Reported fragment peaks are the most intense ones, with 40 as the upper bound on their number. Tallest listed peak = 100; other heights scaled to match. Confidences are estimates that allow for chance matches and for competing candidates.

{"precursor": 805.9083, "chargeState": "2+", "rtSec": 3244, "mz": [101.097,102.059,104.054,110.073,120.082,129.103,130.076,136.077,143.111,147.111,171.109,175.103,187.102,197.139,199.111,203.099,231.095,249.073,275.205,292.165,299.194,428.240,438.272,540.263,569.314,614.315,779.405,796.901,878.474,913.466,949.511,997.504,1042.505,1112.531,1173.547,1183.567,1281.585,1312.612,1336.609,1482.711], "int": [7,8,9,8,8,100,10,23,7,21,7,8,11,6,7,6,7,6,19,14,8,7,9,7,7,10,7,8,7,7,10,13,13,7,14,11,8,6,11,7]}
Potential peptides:
- KGLEADGLEEMYKK	99%
Molecular formula: C70H115N17O24S
Monoisotopic mass: 1609.8022 Da
Error: -0.1 ppm
Intensity explained: 66%
Backbone bonds with an ion: 10 of 13
Measured neutral mass: 1609.802 Da
Order not fixed by the main ion series: G2-L3, G7-E9
Annotation: 104.054 is immonium M, 129.103 is y1-H2O, 136.077 is immonium Y, 147.111 is y1, 275.205 is y2, 292.165 is internal YK, 438.272 is y3, 569.314 is y4, 614.315 is b6, 796.901 is precursor-H2O^2+, 913.466 is b9, 997.504 is y8, 1042.505 is b10, 1112.531 is y9, 1173.547 is b11, 1183.567 is y10, 1312.612 is y11, 1336.609 is b12, 1482.711 is y13

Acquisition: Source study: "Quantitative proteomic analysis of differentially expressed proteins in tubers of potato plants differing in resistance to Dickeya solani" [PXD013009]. Sample source (organism): Solanum tuberosum. Sample details: material: tuber tissue. Enzyme used for proteolysis: trypsin. The peptides were measured on Q Exactive.